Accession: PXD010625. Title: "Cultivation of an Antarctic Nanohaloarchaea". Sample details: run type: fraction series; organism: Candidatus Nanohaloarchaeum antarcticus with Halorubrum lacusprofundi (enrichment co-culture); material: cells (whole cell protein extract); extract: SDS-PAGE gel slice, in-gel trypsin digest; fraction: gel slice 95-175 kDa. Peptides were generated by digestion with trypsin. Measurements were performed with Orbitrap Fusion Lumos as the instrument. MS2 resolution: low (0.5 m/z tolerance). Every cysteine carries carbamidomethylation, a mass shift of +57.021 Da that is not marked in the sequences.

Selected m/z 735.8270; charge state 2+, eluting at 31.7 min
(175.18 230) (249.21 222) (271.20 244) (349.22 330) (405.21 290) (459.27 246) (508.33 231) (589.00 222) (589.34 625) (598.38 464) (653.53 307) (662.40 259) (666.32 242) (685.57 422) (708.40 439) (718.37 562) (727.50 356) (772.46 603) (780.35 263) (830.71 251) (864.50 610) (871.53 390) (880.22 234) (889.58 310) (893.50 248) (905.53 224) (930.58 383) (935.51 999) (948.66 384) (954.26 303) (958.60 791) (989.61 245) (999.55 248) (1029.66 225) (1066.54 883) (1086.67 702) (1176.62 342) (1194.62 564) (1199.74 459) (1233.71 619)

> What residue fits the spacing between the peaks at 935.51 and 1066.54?
The peaks are 131.03 apart, matching methionine (M) with residue mass 131.04.

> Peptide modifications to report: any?
No, none to report.

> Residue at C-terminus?
Arginine, i.e. R.

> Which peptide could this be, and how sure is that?
* FEQMAEHFFER, confident, 98%

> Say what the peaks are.
m/z 175.18: y1
m/z 249.21: a2
m/z 405.21: b3
m/z 459.27: y7-H2O++
m/z 508.33: a4
m/z 589.00: y9-H2O++
m/z 589.34: b5-H2O
m/z 598.38: y4
m/z 662.40: y10++
m/z 718.37: b6-H2O or y5-NH3
m/z 864.50: y6
m/z 935.51: y7
m/z 1066.54: y8
m/z 1194.62: y9